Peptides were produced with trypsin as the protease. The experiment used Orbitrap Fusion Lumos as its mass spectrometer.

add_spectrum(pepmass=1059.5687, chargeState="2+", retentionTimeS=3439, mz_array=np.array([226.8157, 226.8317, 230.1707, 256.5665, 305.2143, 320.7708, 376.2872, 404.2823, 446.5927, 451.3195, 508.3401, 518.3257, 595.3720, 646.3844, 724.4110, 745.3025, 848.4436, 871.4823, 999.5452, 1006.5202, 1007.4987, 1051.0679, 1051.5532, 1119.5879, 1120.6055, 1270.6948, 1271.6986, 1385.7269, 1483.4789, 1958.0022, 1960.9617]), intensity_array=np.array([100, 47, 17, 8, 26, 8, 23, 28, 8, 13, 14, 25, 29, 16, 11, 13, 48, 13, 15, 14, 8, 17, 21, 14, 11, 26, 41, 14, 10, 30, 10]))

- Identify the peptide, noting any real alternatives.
  (+304.21)-VNQSN(+0.98)GTIQFESGK(+304.21)
Confidence: 0.99

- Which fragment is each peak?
  y(1): 451.3195
y(2): 508.3401
y(3): 595.3720
y(4): 724.4110
y(5): 871.4823
y(6): 999.5452
y(9): 1270.6948
y(10): 1385.7269
b(1): 404.2823
b(2): 518.3257
b(3): 646.3844
b(5): 848.4436
b(7): 1006.5202
b(8): 1119.5879
a(1): 376.2872
tag ion: 305.2143